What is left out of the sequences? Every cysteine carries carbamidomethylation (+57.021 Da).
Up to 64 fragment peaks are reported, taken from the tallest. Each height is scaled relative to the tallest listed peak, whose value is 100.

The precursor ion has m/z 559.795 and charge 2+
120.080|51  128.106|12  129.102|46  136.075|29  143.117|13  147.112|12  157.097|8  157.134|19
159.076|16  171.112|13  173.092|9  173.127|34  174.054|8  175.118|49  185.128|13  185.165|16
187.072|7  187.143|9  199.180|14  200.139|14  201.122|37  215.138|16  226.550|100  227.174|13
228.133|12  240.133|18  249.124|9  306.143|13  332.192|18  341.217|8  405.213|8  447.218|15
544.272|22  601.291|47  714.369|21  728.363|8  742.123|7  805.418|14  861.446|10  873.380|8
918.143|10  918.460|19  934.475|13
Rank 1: VTGFLGPN[+0.9840]GAGK [0.98]
Bond coverage: 8 of 11
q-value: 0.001
Precursor neutral mass: 1117.575 Da
Assignments: 147.112 y1, 332.192 y4, 447.218 y5, 544.272 y6, 601.291 y7, 714.369 y8, 861.446 y9, 918.460 y10, 201.122 b2, 405.213 b4, 129.102 y1-H2O, 240.133 b3-H2O, 173.127 a2, 306.143 int(TGF), 120.080 imm. F

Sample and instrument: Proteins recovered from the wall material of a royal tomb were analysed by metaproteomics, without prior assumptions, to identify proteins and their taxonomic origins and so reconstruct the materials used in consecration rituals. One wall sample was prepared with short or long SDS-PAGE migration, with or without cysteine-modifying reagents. Proteolytic enzyme: trypsin. MS instrument: Orbitrap Exploris 480 | fragmentation: HCD.